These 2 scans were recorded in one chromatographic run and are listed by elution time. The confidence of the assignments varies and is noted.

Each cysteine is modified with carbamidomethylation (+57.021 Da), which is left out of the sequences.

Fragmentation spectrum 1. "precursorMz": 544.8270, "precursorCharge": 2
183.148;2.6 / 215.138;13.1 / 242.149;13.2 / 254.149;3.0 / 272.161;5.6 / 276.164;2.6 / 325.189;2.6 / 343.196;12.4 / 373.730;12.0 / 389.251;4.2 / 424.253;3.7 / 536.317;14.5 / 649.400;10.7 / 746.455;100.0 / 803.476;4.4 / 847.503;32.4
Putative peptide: GALTKVKESR
Confidence in the match: weak, 60%
Peaks accounted for: 215.138 [int(LT)], 242.149 [b3], 325.189 [b4-H2O], 343.196 [b4], 373.730 [y6 2+], 424.253 [y7 2+], 536.317 [precursor-NH3 2+], 746.455 [y6], 847.503 [y7]

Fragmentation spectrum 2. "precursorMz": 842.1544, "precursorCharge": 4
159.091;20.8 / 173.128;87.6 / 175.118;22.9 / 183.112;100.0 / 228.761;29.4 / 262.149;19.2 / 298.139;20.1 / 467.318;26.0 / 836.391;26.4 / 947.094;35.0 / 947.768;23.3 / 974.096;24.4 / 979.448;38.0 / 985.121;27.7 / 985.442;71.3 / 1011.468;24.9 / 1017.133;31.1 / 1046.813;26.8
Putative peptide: not identified

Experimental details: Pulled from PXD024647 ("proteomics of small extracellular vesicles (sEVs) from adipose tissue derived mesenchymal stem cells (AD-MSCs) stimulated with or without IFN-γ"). Organism(s): Homo sapiens. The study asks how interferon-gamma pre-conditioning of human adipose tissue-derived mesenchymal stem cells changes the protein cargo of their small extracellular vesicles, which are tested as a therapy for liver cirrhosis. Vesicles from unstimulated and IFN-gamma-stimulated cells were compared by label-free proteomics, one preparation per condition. Sample conditions: strain: adipose tissue-derived mesenchymal stem cells (passage 4); material: small extracellular vesicles from culture supernatant; treatment: none (control); medium: serum-free advanced DMEM with GlutaMAX; time: 48 h conditioning; extract: ultracentrifugation-enriched small extracellular vesicles, tryptic digest. Digestion: trypsin. Mass spectrometer: Q Exactive HF.